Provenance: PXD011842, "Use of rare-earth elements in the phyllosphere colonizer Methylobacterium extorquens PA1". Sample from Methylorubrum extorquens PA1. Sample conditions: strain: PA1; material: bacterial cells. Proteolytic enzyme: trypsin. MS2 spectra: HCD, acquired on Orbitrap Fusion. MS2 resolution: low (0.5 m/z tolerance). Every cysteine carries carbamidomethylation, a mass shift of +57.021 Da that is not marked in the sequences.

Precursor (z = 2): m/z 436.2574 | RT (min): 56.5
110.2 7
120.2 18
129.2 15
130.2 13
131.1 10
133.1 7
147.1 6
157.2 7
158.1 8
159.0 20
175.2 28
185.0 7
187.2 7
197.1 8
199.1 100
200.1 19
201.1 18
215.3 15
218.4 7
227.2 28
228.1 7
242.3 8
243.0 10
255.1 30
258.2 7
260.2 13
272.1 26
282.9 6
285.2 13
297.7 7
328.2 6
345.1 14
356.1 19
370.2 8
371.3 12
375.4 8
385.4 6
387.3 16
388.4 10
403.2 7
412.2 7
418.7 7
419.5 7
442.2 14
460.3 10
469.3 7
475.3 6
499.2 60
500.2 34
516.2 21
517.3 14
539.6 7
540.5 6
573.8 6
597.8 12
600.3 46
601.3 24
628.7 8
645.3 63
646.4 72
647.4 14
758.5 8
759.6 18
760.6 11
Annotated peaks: 175.2 y1 +R, 272.1 y2 +P, 403.2 y3 +M, 516.2 y4 +L, 645.3 y5 +E, 758.5 y6 +L, 227.2 b2 +IL, 356.1 b3 +E, 469.3 b4 +L, 600.3 b5 +M, 158.1 y1-NH3, 499.2 y4-NH3, 199.1 a2, 328.2 a3, 601.3 b5 M+1
Proposed sequence: ILELMPR (prob. 99%)
Modifications: none | Calculated monoisotopic mass: 870.4997 Da | Matched intensity: 43% | Bonds covered: 6 of 6 | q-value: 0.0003 | Measured neutral mass: 870.500 Da